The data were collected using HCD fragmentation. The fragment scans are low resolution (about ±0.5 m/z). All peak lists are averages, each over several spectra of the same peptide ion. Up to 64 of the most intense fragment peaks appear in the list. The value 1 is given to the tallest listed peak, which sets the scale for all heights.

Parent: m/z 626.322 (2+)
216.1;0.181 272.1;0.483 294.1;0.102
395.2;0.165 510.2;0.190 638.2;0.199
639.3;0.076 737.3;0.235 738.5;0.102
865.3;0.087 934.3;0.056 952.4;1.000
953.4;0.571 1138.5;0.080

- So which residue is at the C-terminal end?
  K, lysine.

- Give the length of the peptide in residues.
  10 amino acid residues.

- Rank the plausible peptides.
  LWSQVQDTFK (confident)

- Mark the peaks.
  272.1,a2
294.1,y2
395.2,y3
510.2,y4
638.2,y5
639.3,y5 iso1
737.3,y6
738.5,y6 iso1
865.3,y7
934.3,y8-H2O
952.4,y8
953.4,y8 iso1
1138.5,y9

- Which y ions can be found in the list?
  y2, y3, y4, y5, y6, y7, y8 and y9.

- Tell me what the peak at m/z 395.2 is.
  m/z 395.2 is due to y3, that is, the last 3 residues (TFK), charge 1+.